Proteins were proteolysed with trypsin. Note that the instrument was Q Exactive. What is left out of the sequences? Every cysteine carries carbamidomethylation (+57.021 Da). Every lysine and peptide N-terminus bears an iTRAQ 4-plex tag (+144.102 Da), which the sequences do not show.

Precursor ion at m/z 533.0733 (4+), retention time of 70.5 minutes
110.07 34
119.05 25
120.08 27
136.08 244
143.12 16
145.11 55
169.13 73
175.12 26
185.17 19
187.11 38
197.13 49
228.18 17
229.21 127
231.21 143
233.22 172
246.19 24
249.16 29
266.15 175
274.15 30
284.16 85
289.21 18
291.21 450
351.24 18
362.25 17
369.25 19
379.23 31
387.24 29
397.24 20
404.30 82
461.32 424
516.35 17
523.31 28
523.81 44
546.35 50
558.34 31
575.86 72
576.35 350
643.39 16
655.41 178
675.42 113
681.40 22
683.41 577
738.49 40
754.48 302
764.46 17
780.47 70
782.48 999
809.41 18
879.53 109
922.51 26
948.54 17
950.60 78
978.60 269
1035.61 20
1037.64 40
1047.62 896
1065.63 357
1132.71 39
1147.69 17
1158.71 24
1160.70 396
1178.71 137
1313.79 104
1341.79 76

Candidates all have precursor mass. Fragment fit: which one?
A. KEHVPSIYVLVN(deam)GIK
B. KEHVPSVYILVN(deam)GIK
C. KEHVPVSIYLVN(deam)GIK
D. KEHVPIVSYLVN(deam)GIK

C
For the b and y ions, the match counts are 10 for A, 11 for B, 13 for C and 11 for D.

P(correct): 95%
Peak identities: y1 +K at 291.21, y2 +I at 404.30, y3 +G at 461.32, y4 +N(deam) at 576.35, y5 +V at 675.42, b2 +KE at 546.35, b3 +H at 683.41, b4 +V at 782.48, b5 +P at 879.53, b6 +V at 978.60, b7 +S at 1065.63, b8 +I at 1178.71, b9 +Y at 1341.79, y4-H2O at 558.34, b4-H2O at 764.46, b7-H2O at 1047.62, b8-H2O at 1160.70, a3 at 655.41, a4 at 754.48, a6 at 950.60, a7 at 1037.64, internal VP-CO at 169.13, internal VS at 187.11, internal VP at 197.13, internal PVS-H2O at 266.15, internal PVS at 284.16, internal PVSI at 397.24, imm(H) at 110.07, imm(Y) at 136.08, cleaved tag at 145.11